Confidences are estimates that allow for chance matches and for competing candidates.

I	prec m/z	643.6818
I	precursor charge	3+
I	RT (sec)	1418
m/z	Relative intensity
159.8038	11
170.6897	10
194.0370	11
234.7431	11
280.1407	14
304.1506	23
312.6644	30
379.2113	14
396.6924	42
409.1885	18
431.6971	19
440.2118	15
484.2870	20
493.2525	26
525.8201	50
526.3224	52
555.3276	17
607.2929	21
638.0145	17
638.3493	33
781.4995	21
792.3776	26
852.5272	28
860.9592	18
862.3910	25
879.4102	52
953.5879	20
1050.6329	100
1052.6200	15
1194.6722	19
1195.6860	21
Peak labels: {"484.2870": "y4", "555.3276": "y5 +A", "781.4995": "y7 +IL", "852.5272": "y8 +A", "953.5879": "y9 +T", "1050.6329": "y10 +P", "525.8201": "y10++", "1194.6722": "y12 +GS", "860.9592": "y17++", "280.1407": "b3 +HAA", "379.2113": "b4 +V", "493.2525": "b5 +N", "607.2929": "b6 +N", "304.1506": "b6++", "792.3776": "b8 +QG", "396.6924": "b8++", "879.4102": "b9 +S", "440.2118": "b9++", "862.3910": "b9-NH3", "431.6971": "b9-NH3++", "638.0145": "prec-NH3+++", "526.3224": "y10++ iso1", "638.3493": "prec-NH3+++ iso1", "1195.6860": "y12 iso1"}
Shortlist:
1. HAAVNNQGSPTAILAHTVK 99%
Theoretical neutral mass: 1928.0228 Da
Precursor error: +0.4 ppm
Explained intensity: 87%
Backbone bonds with an ion: 13 of 18
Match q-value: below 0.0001
Observed mass: 1928.024 Da

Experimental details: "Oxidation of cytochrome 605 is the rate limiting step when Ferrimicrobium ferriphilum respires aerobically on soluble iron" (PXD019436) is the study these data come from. Taxonomy: Ferrimicrobium acidiphilum DSM 19497. Recorded for this sample: strain: DSM 19497; material: cells. Digestion of the proteins employed trypsin. The instrument was Orbitrap Fusion, and the fragmentation method was HCD.